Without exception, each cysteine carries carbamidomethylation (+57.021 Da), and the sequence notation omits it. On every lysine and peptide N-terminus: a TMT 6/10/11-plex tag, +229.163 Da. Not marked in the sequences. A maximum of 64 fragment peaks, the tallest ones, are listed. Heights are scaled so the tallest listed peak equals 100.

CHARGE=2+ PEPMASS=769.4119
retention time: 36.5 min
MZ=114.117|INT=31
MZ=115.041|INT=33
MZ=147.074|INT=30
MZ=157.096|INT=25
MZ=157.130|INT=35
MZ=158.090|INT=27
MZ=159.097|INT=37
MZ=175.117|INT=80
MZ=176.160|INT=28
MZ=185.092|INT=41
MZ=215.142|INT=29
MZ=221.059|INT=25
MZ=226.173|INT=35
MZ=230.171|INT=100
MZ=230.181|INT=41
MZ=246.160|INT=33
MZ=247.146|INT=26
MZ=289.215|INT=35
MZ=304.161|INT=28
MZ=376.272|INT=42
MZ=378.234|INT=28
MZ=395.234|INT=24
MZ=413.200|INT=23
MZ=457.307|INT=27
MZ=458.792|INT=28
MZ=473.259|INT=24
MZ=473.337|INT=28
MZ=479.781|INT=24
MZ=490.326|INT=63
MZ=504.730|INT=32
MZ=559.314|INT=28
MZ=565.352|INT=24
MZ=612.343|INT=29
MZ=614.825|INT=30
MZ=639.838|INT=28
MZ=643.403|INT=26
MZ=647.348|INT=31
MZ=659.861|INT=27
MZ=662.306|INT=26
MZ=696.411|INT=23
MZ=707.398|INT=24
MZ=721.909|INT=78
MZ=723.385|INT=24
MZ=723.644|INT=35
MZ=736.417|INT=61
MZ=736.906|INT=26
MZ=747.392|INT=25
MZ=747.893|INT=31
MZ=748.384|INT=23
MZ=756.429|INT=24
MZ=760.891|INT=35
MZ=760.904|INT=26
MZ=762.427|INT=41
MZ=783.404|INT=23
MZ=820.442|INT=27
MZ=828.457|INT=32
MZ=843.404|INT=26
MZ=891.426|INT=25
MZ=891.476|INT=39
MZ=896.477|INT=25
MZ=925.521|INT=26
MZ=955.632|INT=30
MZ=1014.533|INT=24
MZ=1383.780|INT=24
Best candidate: FLASGDALGNTSR, 0.90
Modified residues: only the fixed ones | Elemental formula: C63[13C]4H109N18[15N]O22 | Calculated mass: 1536.8099 Da | Precursor mass error: -0.4 ppm | Residues whose order the peaks leave open: F1-L2, A3-D6, L8-S12
Annotated peaks:
175.117	y1
647.348	y6
490.326	b2
820.442	b6
891.476	b7
158.090	y1-NH3
760.904	precursor-NH3++
230.171	tag ion

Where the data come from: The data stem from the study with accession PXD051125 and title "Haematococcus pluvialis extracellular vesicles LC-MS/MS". Sample conditions: organism: Haematococcus pluvialis; material: extracellular vesicles from culture medium; treatment: high light (350 µmol/m2/s) and sodium acetate (45 mM) stress; extract: exosome protein extraction kit, tryptic peptides; method: TMT labelling, HPLC fractionation, LC-MS/MS. Protease used: trypsin.